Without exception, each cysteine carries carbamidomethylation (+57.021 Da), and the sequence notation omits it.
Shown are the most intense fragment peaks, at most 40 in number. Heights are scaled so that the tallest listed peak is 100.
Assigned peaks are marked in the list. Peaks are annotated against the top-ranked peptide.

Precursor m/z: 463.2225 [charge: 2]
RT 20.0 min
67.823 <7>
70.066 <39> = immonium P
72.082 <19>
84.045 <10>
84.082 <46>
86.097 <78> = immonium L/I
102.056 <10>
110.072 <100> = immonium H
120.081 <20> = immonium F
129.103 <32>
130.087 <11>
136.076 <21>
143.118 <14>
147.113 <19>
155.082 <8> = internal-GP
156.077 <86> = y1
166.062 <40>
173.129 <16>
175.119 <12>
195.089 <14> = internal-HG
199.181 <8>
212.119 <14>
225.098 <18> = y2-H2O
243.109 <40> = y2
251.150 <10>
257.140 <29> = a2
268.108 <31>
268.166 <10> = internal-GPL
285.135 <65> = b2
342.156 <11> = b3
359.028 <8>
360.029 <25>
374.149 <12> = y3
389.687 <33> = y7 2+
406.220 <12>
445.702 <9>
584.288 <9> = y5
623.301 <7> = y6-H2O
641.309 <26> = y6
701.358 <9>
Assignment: FHGPLMSH (99%)
PTMs: none | Formula: C42H60N12O10S | Calculated monoisotopic mass: 924.4276 Da | Precursor error: +3.1 ppm | Bond coverage: 6 of 7 | Neutral mass: 924.430 Da | Termini: one end was not made by the enzyme | Residues whose order the peaks leave open: P4-L5

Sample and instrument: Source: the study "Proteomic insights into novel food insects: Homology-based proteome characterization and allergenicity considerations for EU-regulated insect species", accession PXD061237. Six edible insect species were profiled by nanoflow LC-MS/MS to build homology-based protein databases and detect allergens. The design compares species rather than treatments. Experimental condition: material: dried whole insect powder. The digesting enzyme was trypsin. MS used: Q Exactive HF.